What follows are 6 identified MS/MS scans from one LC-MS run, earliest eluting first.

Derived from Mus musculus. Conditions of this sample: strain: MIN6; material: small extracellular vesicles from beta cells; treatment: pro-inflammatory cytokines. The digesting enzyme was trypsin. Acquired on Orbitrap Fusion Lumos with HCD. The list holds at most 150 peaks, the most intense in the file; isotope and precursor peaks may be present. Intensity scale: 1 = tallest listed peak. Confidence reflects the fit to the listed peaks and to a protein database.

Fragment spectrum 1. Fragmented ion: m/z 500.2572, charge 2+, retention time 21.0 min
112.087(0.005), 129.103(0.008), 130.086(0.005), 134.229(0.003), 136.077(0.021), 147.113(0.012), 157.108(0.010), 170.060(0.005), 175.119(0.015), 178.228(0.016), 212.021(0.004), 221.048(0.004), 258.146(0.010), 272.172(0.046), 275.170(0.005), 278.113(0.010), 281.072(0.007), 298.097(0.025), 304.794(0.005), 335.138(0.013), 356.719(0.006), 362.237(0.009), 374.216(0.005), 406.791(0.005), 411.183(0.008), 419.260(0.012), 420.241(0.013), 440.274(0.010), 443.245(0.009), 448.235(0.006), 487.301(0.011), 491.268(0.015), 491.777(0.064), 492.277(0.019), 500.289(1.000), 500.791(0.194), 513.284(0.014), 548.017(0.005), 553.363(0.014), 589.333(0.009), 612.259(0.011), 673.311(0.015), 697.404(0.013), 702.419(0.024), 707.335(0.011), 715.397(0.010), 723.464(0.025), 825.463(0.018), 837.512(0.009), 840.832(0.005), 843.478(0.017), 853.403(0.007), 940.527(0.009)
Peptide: C[Carbamidomethyl]HLNSIQK, almost certain, 99%
Elemental formula: C41H70N14O13S
Precursor error: +3.1 ppm
Ions assigned:
- y(1)-H2O, 129.103
- y(1)-NH3, 130.086
- y(1), 147.113
- y(2)-NH3, 258.146
- y(2), 275.170
- b(2), 298.097
- b(3), 411.183
- y(7) 2+, 420.241
- y(5), 589.333
- b(5), 612.259
- y(6), 702.419
- b(6)-H2O, 707.335
- b(7), 853.403
Probably co-isolated: YNGLIHRK/2 at m/z 500.79, with b(2) 278.113, b(3) 335.138, y(3) 440.274, y(4) 553.363, y(6) 723.464, y(7) 837.512

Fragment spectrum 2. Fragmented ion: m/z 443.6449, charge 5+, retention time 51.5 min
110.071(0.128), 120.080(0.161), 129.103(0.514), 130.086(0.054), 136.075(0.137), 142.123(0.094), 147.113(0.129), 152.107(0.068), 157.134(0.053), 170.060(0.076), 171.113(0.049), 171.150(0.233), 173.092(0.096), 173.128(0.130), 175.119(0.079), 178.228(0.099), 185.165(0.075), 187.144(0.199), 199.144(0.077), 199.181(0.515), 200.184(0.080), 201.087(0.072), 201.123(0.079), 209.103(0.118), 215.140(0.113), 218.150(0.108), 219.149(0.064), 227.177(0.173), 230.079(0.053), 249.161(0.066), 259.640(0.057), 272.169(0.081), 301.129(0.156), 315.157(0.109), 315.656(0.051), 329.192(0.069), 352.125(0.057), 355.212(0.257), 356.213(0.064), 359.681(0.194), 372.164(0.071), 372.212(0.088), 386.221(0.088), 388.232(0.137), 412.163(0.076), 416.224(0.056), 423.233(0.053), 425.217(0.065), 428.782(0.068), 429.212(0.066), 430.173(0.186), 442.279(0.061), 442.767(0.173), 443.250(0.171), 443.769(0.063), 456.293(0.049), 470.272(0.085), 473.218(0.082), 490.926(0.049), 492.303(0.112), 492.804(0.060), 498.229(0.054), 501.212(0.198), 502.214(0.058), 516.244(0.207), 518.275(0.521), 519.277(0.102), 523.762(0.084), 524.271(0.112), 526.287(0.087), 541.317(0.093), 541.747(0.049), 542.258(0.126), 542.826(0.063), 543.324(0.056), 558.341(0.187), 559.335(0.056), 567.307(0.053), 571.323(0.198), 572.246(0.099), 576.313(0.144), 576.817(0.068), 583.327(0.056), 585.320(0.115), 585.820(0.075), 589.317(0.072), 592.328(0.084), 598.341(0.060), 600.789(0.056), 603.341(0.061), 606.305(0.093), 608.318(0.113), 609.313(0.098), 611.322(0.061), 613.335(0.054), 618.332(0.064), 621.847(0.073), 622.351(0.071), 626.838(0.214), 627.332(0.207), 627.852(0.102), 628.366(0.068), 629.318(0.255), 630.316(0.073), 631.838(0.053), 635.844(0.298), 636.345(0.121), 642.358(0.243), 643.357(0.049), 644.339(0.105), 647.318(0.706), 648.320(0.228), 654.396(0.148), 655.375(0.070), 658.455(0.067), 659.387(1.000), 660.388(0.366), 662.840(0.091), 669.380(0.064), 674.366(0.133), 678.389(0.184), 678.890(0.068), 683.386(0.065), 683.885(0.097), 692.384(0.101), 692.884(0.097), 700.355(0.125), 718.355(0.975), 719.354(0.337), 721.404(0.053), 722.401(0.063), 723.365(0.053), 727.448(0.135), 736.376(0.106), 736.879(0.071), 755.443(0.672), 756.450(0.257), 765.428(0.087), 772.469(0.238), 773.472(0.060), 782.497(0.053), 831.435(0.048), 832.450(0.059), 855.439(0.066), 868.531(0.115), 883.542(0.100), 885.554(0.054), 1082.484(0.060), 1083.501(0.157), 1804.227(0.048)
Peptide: LTARLEALKEGGGSLAEYHAK, almost certain, 99%
Elemental formula: C97H160N28O31
Precursor error: +3.5 ppm
Ions assigned:
- immonium H, 110.071
- y(1)-H2O, 129.103
- y(1)-NH3, 130.086
- immonium Y, 136.075
- y(1), 147.113
- a(2), 187.144
- y(2)-NH3, 201.123
- b(2), 215.140
- y(2), 218.150
- y(4) 2+, 259.640
- y(5)-H2O 2+, 315.157
- y(5)-H2O 2+ M+1, 315.656
- internal TAR, 329.192
- y(3), 355.212
- y(3) M+1, 356.213
- y(6) 2+, 359.681
- internal EYH-H2O, 412.163
- y(7) 2+, 416.224
- internal EYH, 430.173
- internal TARL, 442.279
- internal ARLE, 470.272
- internal AEYH, 501.212
- internal AEYH M+1, 502.214
- y(4), 518.275
- y(4) M+1, 519.277
- b(11)-NH3 2+, 583.327
- y(12)-H2O 2+, 600.789
- y(5), 647.318
- y(5) M+1, 648.320
- b(14)-H2O 2+, 683.386
- b(14)-H2O 2+ M+1, 683.885
- b(14) 2+, 692.384
- b(14) 2+ M+1, 692.884
- y(6)-H2O, 700.355
- y(6), 718.355
- y(6) M+1, 719.354
- a(7), 727.448
- b(7), 755.443
- b(7) M+1, 756.450
- y(7), 831.435
- b(8), 868.531
Probably co-isolated: LITGLGVGR/2 at m/z 443.28, with y(1) 175.119, b(2) 227.177, y(4) 388.232, y(6) 558.341, y(7) 659.387, y(8) 772.469

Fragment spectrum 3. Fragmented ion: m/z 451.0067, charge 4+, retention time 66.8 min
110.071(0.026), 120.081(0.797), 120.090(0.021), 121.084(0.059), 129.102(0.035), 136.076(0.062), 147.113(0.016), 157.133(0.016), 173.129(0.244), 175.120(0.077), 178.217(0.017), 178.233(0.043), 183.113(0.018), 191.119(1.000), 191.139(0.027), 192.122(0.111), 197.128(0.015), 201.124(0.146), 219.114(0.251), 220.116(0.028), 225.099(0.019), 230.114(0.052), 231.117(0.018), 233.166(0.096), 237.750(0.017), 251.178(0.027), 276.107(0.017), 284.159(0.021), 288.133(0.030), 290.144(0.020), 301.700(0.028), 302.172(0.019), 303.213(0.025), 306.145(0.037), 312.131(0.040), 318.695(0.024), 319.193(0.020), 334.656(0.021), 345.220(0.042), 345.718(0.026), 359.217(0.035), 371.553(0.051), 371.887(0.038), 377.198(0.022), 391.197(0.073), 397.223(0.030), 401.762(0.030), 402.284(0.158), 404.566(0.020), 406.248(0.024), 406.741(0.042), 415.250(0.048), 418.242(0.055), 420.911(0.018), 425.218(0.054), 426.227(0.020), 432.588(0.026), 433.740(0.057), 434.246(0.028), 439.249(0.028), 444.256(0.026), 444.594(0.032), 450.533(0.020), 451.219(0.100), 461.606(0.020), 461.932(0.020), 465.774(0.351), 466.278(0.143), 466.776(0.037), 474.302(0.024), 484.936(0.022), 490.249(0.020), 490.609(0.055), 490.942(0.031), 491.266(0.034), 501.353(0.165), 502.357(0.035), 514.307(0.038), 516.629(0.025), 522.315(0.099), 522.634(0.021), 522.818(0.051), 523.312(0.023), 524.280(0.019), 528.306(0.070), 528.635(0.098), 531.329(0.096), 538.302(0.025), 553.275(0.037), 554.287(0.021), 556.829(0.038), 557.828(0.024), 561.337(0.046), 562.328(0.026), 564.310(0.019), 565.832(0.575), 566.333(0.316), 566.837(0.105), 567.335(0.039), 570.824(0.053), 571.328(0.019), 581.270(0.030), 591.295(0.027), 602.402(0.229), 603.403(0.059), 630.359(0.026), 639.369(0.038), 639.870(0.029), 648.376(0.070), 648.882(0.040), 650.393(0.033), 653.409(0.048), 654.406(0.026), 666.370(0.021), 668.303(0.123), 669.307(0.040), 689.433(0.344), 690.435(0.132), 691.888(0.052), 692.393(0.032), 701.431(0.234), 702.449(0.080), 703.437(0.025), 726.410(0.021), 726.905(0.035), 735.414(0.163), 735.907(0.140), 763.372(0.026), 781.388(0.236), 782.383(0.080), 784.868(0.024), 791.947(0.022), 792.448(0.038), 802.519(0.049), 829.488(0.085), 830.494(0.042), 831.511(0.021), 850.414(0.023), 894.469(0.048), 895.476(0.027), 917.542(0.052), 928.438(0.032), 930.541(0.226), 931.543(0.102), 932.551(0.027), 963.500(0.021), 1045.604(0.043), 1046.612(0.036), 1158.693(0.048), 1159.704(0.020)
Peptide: AFLSSHLQDLSTVVRK, almost certain, 99%
Elemental formula: C80H133N23O24
Precursor error: +4.6 ppm
Ions assigned:
- immonium H, 110.071
- immonium F, 120.081
- immonium F M+1, 121.084
- y(1)-H2O, 129.102
- y(1), 147.113
- internal LS-CO, 173.129
- internal LS-H2O, 183.113
- a(2), 191.119
- a(2) M+1, 192.122
- internal LS, 201.124
- b(2), 219.114
- b(2) M+1, 220.116
- internal SH, 225.099
- y(4) 2+, 251.178
- internal LST-H2O, 284.159
- y(5) 2+, 301.700
- internal LST, 302.172
- y(2), 303.213
- internal SSH, 312.131
- y(6) 2+, 345.220
- y(7) 2+, 401.762
- y(3), 402.284
- internal LSSH, 425.218
- y(11) 3+, 432.588
- y(13) 3+, 490.609
- y(13) 3+ M+1, 490.942
- y(4), 501.353
- y(4) M+1, 502.357
- y(9)-H2O 2+, 514.307
- y(9) 2+, 523.312
- y(14) 3+, 528.306
- y(14) 3+ M+1, 528.635
- b(11)-H2O 2+, 591.295
- y(5), 602.402
- y(5) M+1, 603.403
- y(11)-H2O 2+, 639.369
- y(11)-H2O 2+ M+1, 639.870
- y(11) 2+, 648.376
- y(11) 2+ M+1, 648.882
- y(6), 689.433
- y(6) M+1, 690.435
- y(12) 2+, 691.888
- y(12) 2+ M+1, 692.393
- y(13)-H2O 2+, 726.410
- y(13)-NH3 2+, 726.905
- y(13) 2+, 735.414
- y(14) 2+, 791.947
- y(14) 2+ M+1, 792.448
- y(7), 802.519
- y(8), 917.542
- y(9), 1045.604
- y(9) M+1, 1046.612
- y(10), 1158.693
- y(10) M+1, 1159.704

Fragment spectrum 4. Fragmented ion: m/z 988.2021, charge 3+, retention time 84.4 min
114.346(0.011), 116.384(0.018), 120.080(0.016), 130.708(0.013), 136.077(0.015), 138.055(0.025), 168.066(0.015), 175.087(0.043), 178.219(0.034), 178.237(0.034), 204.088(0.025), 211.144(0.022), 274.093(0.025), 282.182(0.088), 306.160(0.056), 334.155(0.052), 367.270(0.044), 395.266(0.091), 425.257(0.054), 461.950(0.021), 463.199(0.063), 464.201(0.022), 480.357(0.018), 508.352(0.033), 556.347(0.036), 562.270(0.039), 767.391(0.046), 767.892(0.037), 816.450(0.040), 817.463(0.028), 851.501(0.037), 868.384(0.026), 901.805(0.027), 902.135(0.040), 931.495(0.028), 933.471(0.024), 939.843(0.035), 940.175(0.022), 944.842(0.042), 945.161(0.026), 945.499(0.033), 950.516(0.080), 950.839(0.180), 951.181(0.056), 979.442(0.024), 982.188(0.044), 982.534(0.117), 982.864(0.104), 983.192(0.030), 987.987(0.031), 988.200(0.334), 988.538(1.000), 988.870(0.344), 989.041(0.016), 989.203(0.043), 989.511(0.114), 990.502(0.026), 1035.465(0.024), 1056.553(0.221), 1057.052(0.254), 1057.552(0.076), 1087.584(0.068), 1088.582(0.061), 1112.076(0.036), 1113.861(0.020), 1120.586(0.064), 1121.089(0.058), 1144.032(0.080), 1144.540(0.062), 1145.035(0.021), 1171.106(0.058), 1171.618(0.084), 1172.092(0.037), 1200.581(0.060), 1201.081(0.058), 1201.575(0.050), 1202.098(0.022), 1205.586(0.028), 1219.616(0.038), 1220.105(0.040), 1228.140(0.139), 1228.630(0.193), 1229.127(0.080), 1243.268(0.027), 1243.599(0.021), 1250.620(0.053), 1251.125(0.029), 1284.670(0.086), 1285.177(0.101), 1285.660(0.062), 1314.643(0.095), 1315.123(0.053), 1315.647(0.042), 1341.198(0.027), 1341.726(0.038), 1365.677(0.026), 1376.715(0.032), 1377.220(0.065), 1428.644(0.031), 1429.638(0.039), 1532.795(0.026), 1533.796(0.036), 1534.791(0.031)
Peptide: IPALLNTQPMLQLEYTATDRHPQALK, highly likely, 90%
Elemental formula: C132H216N36O39S
Precursor error: +3.3 ppm
Ions assigned:
- immonium Y, 136.077
- b(2), 211.144
- b(3), 282.182
- a(4), 367.270
- b(4), 395.266
- y(7) 2+, 425.257
- a(5), 480.357
- b(5), 508.352
- y(5), 556.347
- b(8), 851.501
- p-H2O 3+, 982.188
- p-NH3 3+, 982.534
- p-NH3 3+ M+1, 982.864
- p-NH3 3+ M+2, 983.192
- p 3+, 988.200
- p 3+ M+1, 988.538
- p 3+ M+2, 988.870
- p 3+ M+3, 989.203
- y(18) 2+, 1056.553
- y(18) 2+ M+1, 1057.052
- y(18) 2+ M+2, 1057.552
- y(19)-NH3 2+, 1112.076
- y(19) 2+, 1120.586
- y(19) 2+ M+1, 1121.089
- y(20) 2+, 1171.106
- y(21)-NH3 2+, 1219.616
- y(21) 2+, 1228.140
- y(22) 2+, 1284.670
- y(22) 2+ M+1, 1285.177
- y(23) 2+, 1341.198
- y(24) 2+, 1376.715
- y(24) 2+ M+1, 1377.220

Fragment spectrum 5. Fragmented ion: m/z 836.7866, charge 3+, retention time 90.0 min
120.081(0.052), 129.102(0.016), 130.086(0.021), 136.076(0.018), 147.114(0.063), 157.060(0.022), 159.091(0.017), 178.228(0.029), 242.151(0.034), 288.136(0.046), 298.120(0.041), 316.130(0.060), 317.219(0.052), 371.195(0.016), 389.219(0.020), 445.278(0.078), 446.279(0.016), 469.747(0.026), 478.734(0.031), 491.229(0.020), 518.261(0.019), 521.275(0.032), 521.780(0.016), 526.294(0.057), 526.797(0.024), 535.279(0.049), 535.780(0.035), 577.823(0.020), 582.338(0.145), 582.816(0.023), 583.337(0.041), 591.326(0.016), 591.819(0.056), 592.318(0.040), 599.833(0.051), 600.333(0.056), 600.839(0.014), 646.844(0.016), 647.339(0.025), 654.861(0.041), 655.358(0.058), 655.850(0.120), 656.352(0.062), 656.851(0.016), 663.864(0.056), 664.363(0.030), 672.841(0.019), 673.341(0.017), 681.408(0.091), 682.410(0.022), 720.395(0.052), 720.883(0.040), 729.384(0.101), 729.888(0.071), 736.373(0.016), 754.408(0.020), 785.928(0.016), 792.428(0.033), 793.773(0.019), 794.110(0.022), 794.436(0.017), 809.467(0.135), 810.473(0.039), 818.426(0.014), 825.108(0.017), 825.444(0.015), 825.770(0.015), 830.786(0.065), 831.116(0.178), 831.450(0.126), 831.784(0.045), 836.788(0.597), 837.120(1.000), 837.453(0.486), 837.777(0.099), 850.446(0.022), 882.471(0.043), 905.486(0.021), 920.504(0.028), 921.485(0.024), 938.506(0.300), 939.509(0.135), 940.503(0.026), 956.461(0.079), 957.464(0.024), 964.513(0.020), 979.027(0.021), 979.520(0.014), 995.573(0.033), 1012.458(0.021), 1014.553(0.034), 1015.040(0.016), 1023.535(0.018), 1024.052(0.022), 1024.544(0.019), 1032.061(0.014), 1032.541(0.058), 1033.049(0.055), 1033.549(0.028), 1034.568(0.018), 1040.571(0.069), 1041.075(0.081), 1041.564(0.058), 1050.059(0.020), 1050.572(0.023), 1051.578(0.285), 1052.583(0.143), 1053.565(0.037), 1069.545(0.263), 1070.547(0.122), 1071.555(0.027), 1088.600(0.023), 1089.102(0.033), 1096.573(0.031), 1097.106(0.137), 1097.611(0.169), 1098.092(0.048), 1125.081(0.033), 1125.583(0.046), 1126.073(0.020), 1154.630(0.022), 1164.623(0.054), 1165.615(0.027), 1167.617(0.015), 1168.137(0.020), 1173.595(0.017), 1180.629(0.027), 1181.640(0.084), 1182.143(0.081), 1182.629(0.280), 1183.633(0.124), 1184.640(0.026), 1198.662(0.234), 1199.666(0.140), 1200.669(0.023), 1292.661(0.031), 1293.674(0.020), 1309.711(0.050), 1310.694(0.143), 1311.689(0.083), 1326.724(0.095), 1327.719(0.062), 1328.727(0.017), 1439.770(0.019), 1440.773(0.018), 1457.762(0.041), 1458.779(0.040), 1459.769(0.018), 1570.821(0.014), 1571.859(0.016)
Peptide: EWLGNREALIQFLEQVHQGIK, almost certain, 99%
Elemental formula: C114H178N32O32
Precursor error: +3.8 ppm
Ions assigned:
- immonium F, 120.081
- y(1)-H2O, 129.102
- y(1)-NH3, 130.086
- y(1), 147.114
- immonium W, 159.091
- internal IQ, 242.151
- a(2), 288.136
- b(2)-H2O, 298.120
- b(2), 316.130
- y(3), 317.219
- internal LEQ, 371.195
- internal IQF, 389.219
- y(4), 445.278
- y(4) M+1, 446.279
- b(8) 2+, 478.734
- internal QFLE, 518.261
- y(9) 2+, 526.294
- y(9) 2+ M+1, 526.797
- b(9) 2+, 535.279
- b(9) 2+ M+1, 535.780
- y(5), 582.338
- b(10)-H2O 2+, 582.816
- y(5) M+1, 583.337
- y(10)-NH3 2+, 591.326
- b(10) 2+, 591.819
- b(10) 2+ M+1, 592.318
- y(10) 2+, 599.833
- y(10) 2+ M+1, 600.333
- y(10) 2+ M+2, 600.839
- b(11)-H2O 2+, 646.844
- b(11)-NH3 2+, 647.339
- y(11)-H2O 2+, 654.861
- y(11)-NH3 2+, 655.358
- b(11) 2+, 655.850
- b(11) 2+ M+1, 656.352
- b(11) 2+ M+2, 656.851
- y(11) 2+, 663.864
- y(11) 2+ M+1, 664.363
- y(6), 681.408
- y(6) M+1, 682.410
- y(12) 2+, 720.395
- b(12) 2+, 729.384
- b(12) 2+ M+1, 729.888
- b(13) 2+, 785.928
- y(7)-NH3, 792.428
- y(20) 3+, 793.773
- y(20) 3+ M+1, 794.110
- y(7), 809.467
- y(7) M+1, 810.473
- p-H2O 3+, 830.786
- p-NH3 3+, 831.116
- p-NH3 3+ M+1, 831.450
- p-NH3 3+ M+2, 831.784
- p 3+, 836.788
- p 3+ M+1, 837.120
- p 3+ M+2, 837.453
- b(14) 2+, 850.446
- y(8)-H2O, 920.504
- y(8)-NH3, 921.485
- y(8), 938.506
- y(8) M+1, 939.509
- b(8), 956.461
- b(8) M+1, 957.464
- b(17)-H2O 2+, 1023.535
- y(18)-NH3 2+, 1032.061
- b(17) 2+, 1032.541
- b(17) 2+ M+1, 1033.049
- b(17) 2+ M+2, 1033.549
- y(9)-NH3, 1034.568
- y(18) 2+, 1040.571
- y(18) 2+ M+1, 1041.075
- y(9), 1051.578
- y(9) M+1, 1052.583
- b(9), 1069.545
- b(9) M+1, 1070.547
- b(9) M+2, 1071.555
- y(19)-NH3 2+, 1088.600
- y(19)-NH3 2+ M+1, 1089.102
- b(18) 2+, 1096.573
- y(19) 2+, 1097.106
- y(19) 2+ M+1, 1097.611
- b(19) 2+, 1125.081
- b(19) 2+ M+1, 1125.583
- a(10), 1154.630
- b(10)-H2O, 1164.623
- b(10), 1182.629
- b(10) M+1, 1183.633
- b(10) M+2, 1184.640
- y(10), 1198.662
- y(10) M+1, 1199.666
- y(10) M+2, 1200.669
- b(11)-H2O, 1292.661
- b(11)-H2O M+1, 1293.674
- y(11)-NH3, 1309.711
- b(11), 1310.694
- b(11) M+1, 1311.689
- y(11), 1326.724
- y(11) M+1, 1327.719
- y(11) M+2, 1328.727
- b(12), 1457.762
- b(13), 1570.821

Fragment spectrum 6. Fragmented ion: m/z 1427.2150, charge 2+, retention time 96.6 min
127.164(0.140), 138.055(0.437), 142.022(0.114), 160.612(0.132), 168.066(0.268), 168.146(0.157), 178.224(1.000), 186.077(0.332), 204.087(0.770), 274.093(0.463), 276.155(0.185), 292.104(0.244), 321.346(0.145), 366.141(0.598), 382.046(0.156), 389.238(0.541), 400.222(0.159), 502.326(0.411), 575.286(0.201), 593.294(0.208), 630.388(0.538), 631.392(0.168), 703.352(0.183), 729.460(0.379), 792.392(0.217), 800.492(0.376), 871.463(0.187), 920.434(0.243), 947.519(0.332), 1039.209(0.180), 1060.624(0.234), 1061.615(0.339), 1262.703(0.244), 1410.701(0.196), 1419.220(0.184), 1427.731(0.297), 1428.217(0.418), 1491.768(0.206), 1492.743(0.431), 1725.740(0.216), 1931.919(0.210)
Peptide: SYATGIQAQGGTNINDAMLM[Oxidation]AVQLLEK, almost certain, 98%
Elemental formula: C121H201N33O42S2
Precursor error: +3.7 ppm
Ions assigned:
- y(2), 276.155
- y(3), 389.238
- internal TGIQ, 400.222
- y(4), 502.326
- b(6)-H2O, 575.286
- b(6), 593.294
- y(5), 630.388
- y(5) M+1, 631.392
- b(7)-H2O, 703.352
- y(6), 729.460
- b(8), 792.392
- y(7), 800.492
- b(9), 920.434
- y(8), 947.519
- y(9), 1060.624
- y(11), 1262.703
- y(13), 1491.768